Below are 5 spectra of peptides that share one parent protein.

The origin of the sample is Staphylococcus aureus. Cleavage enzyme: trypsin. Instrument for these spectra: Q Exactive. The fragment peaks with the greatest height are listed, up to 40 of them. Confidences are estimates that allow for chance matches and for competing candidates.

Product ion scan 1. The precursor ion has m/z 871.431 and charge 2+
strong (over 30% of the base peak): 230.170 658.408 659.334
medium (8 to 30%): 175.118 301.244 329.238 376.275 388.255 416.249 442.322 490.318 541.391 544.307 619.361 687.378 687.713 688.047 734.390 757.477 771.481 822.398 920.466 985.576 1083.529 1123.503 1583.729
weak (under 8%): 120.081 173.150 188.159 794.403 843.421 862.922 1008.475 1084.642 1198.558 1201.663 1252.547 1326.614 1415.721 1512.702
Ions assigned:
mz,ion
376.275,y1
490.318,y2
619.361,y3
734.390,y4
920.466,y5
1083.529,y6
1198.558,y7
1326.614,y8
416.249,b1
544.307,b2
659.334,b3
822.398,b4
1008.475,b5
1123.503,b6
1252.547,b7
388.255,a1
794.403,a4
862.922,prec-NH3²⁺
230.170,whole tag
Candidate: [+229.1629]-WQDYWDENK[+229.1629] (prob. 99%)

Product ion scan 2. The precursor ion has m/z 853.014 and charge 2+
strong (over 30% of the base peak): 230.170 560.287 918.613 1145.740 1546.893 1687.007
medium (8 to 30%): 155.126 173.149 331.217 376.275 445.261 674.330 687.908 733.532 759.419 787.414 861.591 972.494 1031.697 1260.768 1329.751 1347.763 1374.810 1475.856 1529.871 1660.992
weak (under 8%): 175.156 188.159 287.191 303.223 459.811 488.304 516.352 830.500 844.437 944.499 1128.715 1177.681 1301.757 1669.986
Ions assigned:
mz,ion
376.275,y1
733.532,y2
861.591,y3
918.613,y4
459.811,y4²⁺
1031.697,y5
516.352,y5²⁺
1145.740,y6
1260.768,y7
1374.810,y8
687.908,y8²⁺
331.217,b1
445.261,b2
560.287,b3
674.330,b4
787.414,b5
844.437,b6
972.494,b7
1329.751,b8
1128.715,y6-NH3
303.223,a1
759.419,a5
944.499,a7
1301.757,a8
230.170,whole tag
Candidate: [+229.1629]-TNDNLGQK[+229.1629]K[+229.1629] (prob. 99%)

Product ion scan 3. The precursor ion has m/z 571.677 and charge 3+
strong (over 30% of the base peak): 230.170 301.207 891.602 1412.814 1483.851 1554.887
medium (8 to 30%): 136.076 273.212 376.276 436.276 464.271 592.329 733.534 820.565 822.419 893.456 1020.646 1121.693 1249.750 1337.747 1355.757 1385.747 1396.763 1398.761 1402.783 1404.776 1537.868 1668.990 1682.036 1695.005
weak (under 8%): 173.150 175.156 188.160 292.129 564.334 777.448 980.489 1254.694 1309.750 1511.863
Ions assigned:
mz,ion
376.276,y1
733.534,y2
820.565,y3
891.602,y4
1020.646,y5
1121.693,y6
1249.750,y7
1412.814,y8
301.207,b1
464.271,b2
592.329,b3
822.419,b5
893.456,b6
980.489,b7
1337.747,b8
273.212,a1
436.276,a2
564.334,a3
1309.750,a8
292.129,int. YQ
136.076,immonium Y
230.170,whole tag
Candidate: [+229.1629]-AYQTEASK[+229.1629]K[+229.1629] (prob. 99%)

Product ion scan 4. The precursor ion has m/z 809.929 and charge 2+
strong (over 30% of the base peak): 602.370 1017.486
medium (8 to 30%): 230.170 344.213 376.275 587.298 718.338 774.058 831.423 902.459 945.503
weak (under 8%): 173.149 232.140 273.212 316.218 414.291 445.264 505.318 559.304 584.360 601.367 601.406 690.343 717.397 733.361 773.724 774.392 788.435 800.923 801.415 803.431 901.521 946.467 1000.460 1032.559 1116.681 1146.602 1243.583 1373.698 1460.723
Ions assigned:
mz,ion
376.275,y1
505.318,y2
602.370,y3
717.397,y4
788.435,y5
901.521,y6
1032.559,y7
1146.602,y8
344.213,b1
587.298,b3
718.338,b4
831.423,b5
902.459,b6
1017.486,b7
1243.583,b9
584.360,y3-H2O
1000.460,b7-NH3
316.218,a1
445.264,a2
559.304,a3
690.343,a4
803.431,a5
800.923,prec-H2O²⁺
801.415,prec-NH3²⁺
230.170,whole tag
Candidate: [+229.1629]-NENMLADPEK[+229.1629] (prob. 99%)

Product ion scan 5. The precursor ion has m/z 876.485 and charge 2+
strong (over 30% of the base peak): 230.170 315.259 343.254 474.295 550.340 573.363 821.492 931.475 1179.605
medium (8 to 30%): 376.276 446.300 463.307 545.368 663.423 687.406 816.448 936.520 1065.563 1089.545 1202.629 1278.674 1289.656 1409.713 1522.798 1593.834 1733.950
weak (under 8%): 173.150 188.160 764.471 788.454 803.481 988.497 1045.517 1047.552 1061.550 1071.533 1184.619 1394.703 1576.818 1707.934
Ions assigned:
mz,ion
376.276,y1
463.307,y2
550.340,y3
663.423,y4
764.471,y5
821.492,y6
936.520,y7
1065.563,y8
1179.605,y9
1278.674,y10
1409.713,y11
343.254,b1
474.295,b2
573.363,b3
687.406,b4
816.448,b5
931.475,b6
988.497,b7
1089.545,b8
1202.629,b9
1289.656,b10
803.481,y6-H2O
1047.552,y8-H2O
1071.533,b8-H2O
1184.619,b9-H2O
315.259,a1
446.300,a2
545.368,a3
788.454,a5
1061.550,a8
230.170,whole tag
Candidate: [+229.1629]-LMVNEDGTLSSK[+229.1629] (prob. 99%)

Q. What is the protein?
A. Leucine--tRNA ligase (leuS, P67512).

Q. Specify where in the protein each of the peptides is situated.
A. WQDYWDENK (12-20), TNDNLGQKK (24-32), AYQTEASKK (280-288), NENMLADPEK (508-517), LMVNEDGTLSSK (633-644).

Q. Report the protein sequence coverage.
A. 49 of 804 residues covered (6%).